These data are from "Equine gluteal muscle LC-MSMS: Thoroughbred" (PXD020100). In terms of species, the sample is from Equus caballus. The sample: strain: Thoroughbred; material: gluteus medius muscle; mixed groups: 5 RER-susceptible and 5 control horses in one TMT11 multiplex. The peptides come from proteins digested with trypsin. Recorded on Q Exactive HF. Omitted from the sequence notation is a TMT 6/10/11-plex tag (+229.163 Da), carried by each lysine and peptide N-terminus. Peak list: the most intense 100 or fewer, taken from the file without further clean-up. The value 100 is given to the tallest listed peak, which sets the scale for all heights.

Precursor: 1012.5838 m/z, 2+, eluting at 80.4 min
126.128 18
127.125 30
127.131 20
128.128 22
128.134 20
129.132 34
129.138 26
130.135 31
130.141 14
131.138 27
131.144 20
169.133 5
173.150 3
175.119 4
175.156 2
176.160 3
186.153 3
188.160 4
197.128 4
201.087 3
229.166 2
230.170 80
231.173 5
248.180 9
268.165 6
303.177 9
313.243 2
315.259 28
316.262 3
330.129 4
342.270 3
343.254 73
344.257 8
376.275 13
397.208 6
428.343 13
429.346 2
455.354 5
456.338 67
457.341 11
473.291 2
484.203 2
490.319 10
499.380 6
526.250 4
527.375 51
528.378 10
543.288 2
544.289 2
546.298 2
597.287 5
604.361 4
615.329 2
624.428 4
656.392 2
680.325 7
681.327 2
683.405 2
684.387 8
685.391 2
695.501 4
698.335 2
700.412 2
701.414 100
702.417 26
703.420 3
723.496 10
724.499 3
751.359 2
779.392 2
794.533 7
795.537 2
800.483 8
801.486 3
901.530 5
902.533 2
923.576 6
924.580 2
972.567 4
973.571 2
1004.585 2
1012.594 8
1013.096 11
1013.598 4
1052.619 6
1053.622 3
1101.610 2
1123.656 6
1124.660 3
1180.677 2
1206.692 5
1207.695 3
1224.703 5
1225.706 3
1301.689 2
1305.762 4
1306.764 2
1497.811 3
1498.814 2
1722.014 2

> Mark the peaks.
| m/z | ion |
|---|---|
| 376.275 | y1 +K |
| 490.319 | y2 +N |
| 604.361 | y3 +N |
| 701.414 | y4 +P |
| 800.483 | y5 +V |
| 901.530 | y6 +T |
| 972.567 | y7 +A |
| 1101.610 | y8 +E |
| 1301.689 | y10 +AE |
| 1497.811 | y12 +PV |
| 343.254 | b1 +L |
| 456.338 | b2 +I |
| 527.375 | b3 +A |
| 624.428 | b4 +P |
| 723.496 | b5 +V |
| 794.533 | b6 +A |
| 923.576 | b7 +E |
| 1052.619 | b8 +E |
| 1123.656 | b9 +A |
| 1224.703 | b10 +T |
| 473.291 | y2-NH3 |
| 683.405 | y4-H2O |
| 684.387 | y4-NH3 |
| 1206.692 | b10-H2O |
| 1305.762 | b11-H2O |
| 315.259 | a1 |
| 428.343 | a2 |
| 499.380 | a3 |
| 695.501 | a5 |
| 1012.594 | precursor++ |
| 169.133 | int. PV-CO |
| 197.128 | int. PV |
| 201.087 | int. AE |
| 268.165 | int. APV |
| 330.129 | int. AEE |
| 397.208 | int. PVAE |
| 526.250 | int. PVAEE |
| 597.287 | int. PVAEEA |
| 230.170 | tag ion |
| 126.128 | reporter |
| 127.125 | reporter |
| 127.131 | reporter |
| 128.128 | reporter |
| 128.134 | reporter |
| 129.132 | reporter |
| 129.138 | reporter |
| 130.135 | reporter |
| 130.141 | reporter |
| 131.138 | reporter |
| 131.144 | reporter |
| 231.173 | tag ion M+1 |
| 316.262 | a1 M+1 |
| 344.257 | b1 M+1 |
| 429.346 | a2 M+1 |
| 457.341 | b2 M+1 |
| 528.378 | b3 M+1 |
| 685.391 | y4-NH3 M+1 |
| 702.417 | y4 M+1 |
| 703.420 | y4 M+2 |
| 724.499 | b5 M+1 |
| 795.537 | b6 M+1 |
| 801.486 | y5 M+1 |
| 902.533 | y6 M+1 |
| 924.580 | b7 M+1 |
| 973.571 | y7 M+1 |
| 1013.096 | precursor++ M+1 |
| 1013.598 | precursor++ M+2 |
| 1053.622 | b8 M+1 |
| 1124.660 | b9 M+1 |
| 1207.695 | b10-H2O M+1 |
| 1225.706 | b10 M+1 |
| 1306.764 | b11-H2O M+1 |
| 1498.814 | y12 M+1 |

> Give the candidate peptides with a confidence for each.
LIAPVAEEATVPNNK
Conf.: 0.99

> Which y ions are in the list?
y1, y2, y3, y4, y5, y6, y7, y8, y10 and y12.

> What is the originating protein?
L-lactate dehydrogenase (LDHB, A0A3Q2LJK9), residues 65 to 79.